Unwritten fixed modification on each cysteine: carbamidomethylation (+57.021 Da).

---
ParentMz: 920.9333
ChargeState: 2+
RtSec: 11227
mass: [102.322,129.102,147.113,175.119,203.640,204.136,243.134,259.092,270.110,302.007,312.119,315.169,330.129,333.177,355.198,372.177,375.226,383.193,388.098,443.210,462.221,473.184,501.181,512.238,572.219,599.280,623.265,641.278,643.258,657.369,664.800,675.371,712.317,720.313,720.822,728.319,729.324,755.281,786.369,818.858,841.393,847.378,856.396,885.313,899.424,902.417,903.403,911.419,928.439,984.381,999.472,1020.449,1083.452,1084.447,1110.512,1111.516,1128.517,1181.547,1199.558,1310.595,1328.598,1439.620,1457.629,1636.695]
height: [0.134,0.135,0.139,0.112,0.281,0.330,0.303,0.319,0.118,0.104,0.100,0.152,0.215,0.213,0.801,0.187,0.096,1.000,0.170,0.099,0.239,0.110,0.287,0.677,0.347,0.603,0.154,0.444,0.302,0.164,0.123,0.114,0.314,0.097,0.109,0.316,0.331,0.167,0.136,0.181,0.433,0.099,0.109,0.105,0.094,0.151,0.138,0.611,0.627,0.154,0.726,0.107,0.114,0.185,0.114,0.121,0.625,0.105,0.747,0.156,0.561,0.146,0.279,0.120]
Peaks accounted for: y1 (147.113), y2 (204.136), y3 (333.177), y4 (462.221), y5 (599.280), y6 (728.319), y7 (841.393), y8 (928.439), y9 (999.472), y10 (1128.517), y11 (1199.558), y12 (1328.598), y12++ (664.800), y13 (1457.629), y13++ (729.324), y1-H2O (129.102), y3-H2O (315.169), y8-NH3 (911.419), y10-H2O (1110.512), y11-H2O (1181.547), y12-H2O (1310.595), y13-H2O (1439.620), y13-H2O++ (720.313), y13-NH3++ (720.822), LE internal (243.134), EE internal (259.092), EEA-H2O internal (312.119), EEA internal (330.129), LEE internal (372.177), y10-H2O iso1 (1111.516)
Putative peptide: QAALEEAEASLEHEEGK
Estimated probability: 99%
Formula: C76H121N21O32
Bond coverage: 13 of 16
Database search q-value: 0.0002

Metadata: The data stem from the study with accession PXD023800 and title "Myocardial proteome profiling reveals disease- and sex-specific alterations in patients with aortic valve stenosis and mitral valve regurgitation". Species sampled: Homo sapiens. Sample details: run type: pooled QC; method: Q Exactive HF-X, label-free data-dependent acquisition, unfractionated. Proteins were subjected to digestion with trypsin. Fragmentation was carried out by HCD.